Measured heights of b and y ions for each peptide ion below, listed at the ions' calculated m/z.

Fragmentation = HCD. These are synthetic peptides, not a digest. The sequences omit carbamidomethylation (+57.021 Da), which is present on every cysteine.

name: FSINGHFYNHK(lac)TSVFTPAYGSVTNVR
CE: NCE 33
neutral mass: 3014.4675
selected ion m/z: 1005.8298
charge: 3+
"peak_mz","norm. int. (%)","Annotation"
"175.119","19","y1"
"235.108","13","b2"
"532.280","11","y10(2+)"
"675.378","7","y6"
"732.400","21","y7"
"895.463","27","y8"
"966.500","16","y9"
"1063.553","100","y10"
"1164.601","30","y11"
"1311.669","32","y12"
"1497.770","7","y14"
"1598.817","10","y15"
END

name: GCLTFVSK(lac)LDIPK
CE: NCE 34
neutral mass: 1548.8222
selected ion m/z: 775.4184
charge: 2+
"peak_mz","norm. int. (%)","Annotation"
"147.113","48","y1"
"244.166","100","y2"
"331.143","3","b3"
"357.250","18","y3"
"432.191","7","b4"
"472.277","18","y4"
"585.361","13","y5"
"746.908","57","y12(2+)"
"785.477","11","y6"
"872.509","63","y7"
"971.577","41","y8"
"1118.646","36","y9"
"1219.693","34","y10"
"1332.777","9","y11"
END

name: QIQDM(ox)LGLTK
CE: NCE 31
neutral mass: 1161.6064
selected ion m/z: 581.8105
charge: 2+
"peak_mz","norm. int. (%)","Annotation"
"147.113","100","y1"
"242.150","44","b2"
"248.160","100","y2"
"361.245","19","y3"
"370.208","5","b3"
"397.210","6","y7(2+)"
"418.266","78","y4"
"517.781","1","y9(2+)"
"531.350","23","y5"
"632.271","5","b5"
"678.385","47","y6"
"793.412","81","y7"
"802.376","2","b7"
"915.460","3","b8"
"921.471","75","y8"
"1016.508","4","b9"
"1034.555","4","y9"
END

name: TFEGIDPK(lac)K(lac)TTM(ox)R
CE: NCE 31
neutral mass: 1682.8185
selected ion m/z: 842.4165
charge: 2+
"peak_mz","norm. int. (%)","Annotation"
"175.119","81","y1"
"249.123","81","b2"
"322.154","2","y2"
"378.166","19","b3"
"423.202","19","y3"
"435.187","30","b4"
"511.271","46","y7(2+)"
"524.250","31","y4"
"548.271","3","b5"
"568.784","3","y8(2+)"
"625.326","4","y9(2+)"
"663.298","4","b6"
"718.359","7","y11(2+)"
"724.366","11","y5"
"755.361","5","b12(2+)"
"924.482","6","y6"
"960.467","2","b8"
"1021.535","100","y7"
"1136.562","35","y8"
"1249.646","5","y9"
"1261.631","1","b10"
"1306.667","11","y10"
"1362.679","1","b11"
"1435.710","9","y11"
END

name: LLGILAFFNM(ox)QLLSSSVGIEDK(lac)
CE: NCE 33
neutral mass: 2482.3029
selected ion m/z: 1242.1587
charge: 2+
"peak_mz","norm. int. (%)","Annotation"
"227.175","4","b2"
"284.197","33","b3"
"397.281","20","b4"
"510.365","8","b5"
"581.402","11","b6"
"610.324","9","y11(2+)"
"732.377","100","y6"
"1851.008","4","b17"
END

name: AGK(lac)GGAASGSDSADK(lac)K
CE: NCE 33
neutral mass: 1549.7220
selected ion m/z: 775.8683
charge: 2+
"peak_mz","norm. int. (%)","Annotation"
"129.066","12","b2"
"147.113","15","y1"
"329.182","94","b3"
"347.229","67","y2"
"443.225","16","b5"
"585.299","17","b7"
"620.325","21","y5"
"822.384","26","y7"
"879.405","49","y8"
"966.437","71","y9"
"1037.475","69","y10"
"1108.512","21","y11"
"1165.533","40","y12"
"1222.555","100","y13"
END

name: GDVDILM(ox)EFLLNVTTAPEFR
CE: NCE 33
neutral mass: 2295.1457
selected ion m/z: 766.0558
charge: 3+
"peak_mz","norm. int. (%)","Annotation"
"173.056","9","b2"
"175.119","55","y1"
"226.119","92","y3(2+)"
"272.124","12","b3"
"274.645","11","y4(2+)"
"322.187","23","y2"
"387.151","15","b4"
"500.235","15","b5"
"548.283","50","y4"
"613.319","10","b6"
"619.320","33","y5"
"720.367","52","y6"
"760.355","15","b7"
"821.415","100","y7"
"920.484","12","y8"
"1034.526","18","y9"
"1147.611","11","y10"
"1149.550","7","b10"
"1407.763","9","y12"
END

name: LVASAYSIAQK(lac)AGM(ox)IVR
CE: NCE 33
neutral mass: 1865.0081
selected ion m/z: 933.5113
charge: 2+
"peak_mz","norm. int. (%)","Annotation"
"175.119","44","y1"
"213.160","50","b2"
"274.187","10","y2"
"284.197","25","b3"
"371.229","12","b4"
"387.271","17","y3"
"442.266","8","b5"
"591.328","30","y5"
"605.329","12","b6"
"662.365","36","y6"
"862.482","19","y7"
"990.540","38","y8"
"1061.577","100","y9"
"1174.661","29","y10"
"1261.693","61","y11"
"1424.757","34","y12"
"1495.794","14","y13"
"1582.826","7","y14"
"1653.863","9","y15"
END

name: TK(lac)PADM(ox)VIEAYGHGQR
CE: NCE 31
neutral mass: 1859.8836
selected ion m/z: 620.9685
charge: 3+
"peak_mz","norm. int. (%)","Annotation"
"175.119","100","y1"
"249.133","7","y4(2+)"
"277.643","3","y5(2+)"
"302.171","51","b2"
"303.178","10","y2"
"359.175","22","y6(2+)"
"360.199","22","y3"
"394.694","15","y7(2+)"
"459.215","5","y8(2+)"
"470.261","2","b4"
"515.757","7","y9(2+)"
"537.263","4","b9(2+)"
"554.279","43","y5"
"565.291","7","y10(2+)"
"585.288","10","b5"
"682.824","3","b12(2+)"
"696.322","4","y12(2+)"
"717.343","31","y6"
"731.841","9","y13(2+)"
"732.323","6","b6"
"751.353","3","b13(2+)"
"779.864","5","b14(2+)"
"780.367","61","y14(2+)"
"788.380","24","y7"
"831.392","7","b7"
"880.425","7","y15(2+)"
"917.422","40","y8"
"944.476","1","b8"
"1030.506","37","y9"
"1073.518","1","b9"
"1129.575","3","y10"
"1391.637","3","y12"
END

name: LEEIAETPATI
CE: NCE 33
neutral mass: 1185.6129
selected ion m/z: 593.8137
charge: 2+
"peak_mz","norm. int. (%)","Annotation"
"132.102","26","y1"
"233.150","63","y2"
"243.134","100","b2"
"304.187","3","y3"
"372.177","64","b3"
"401.239","48","y4"
"485.261","7","b4"
"502.287","26","y5"
"556.298","10","b5"
"685.340","9","b6"
"786.388","14","b7"
"883.441","2","b8"
"954.478","3","b9"
END

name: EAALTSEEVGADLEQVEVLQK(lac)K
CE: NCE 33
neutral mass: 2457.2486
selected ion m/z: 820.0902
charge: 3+
"peak_mz","norm. int. (%)","Annotation"
"147.113","29","y1"
"201.087","23","b2"
"272.124","52","b3"
"347.229","85","y2"
"385.208","16","b4"
"475.287","42","y3"
"588.372","100","y4"
"687.440","48","y5"
"816.483","100","y6"
"831.373","19","b8"
"915.551","62","y7"
"930.441","20","b9"
"987.463","21","b10"
"1043.609","35","y8"
"1172.652","35","y9"
"1173.527","27","b12"
"1400.763","16","y11"
"1528.822","16","y13"
END

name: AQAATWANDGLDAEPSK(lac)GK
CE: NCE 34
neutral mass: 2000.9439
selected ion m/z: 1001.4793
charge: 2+
"peak_mz","norm. int. (%)","Annotation"
"147.113","6","y1"
"200.103","31","b2"
"204.134","6","y2"
"271.140","37","b3"
"342.177","5","b4"
"404.250","13","y3"
"443.225","8","b5"
"491.282","10","y4"
"588.335","100","y5"
"788.415","16","y7"
"903.442","18","y8"
"1073.547","13","y10"
"1188.574","7","y11"
"1302.617","14","y12"
"1373.654","16","y13"
END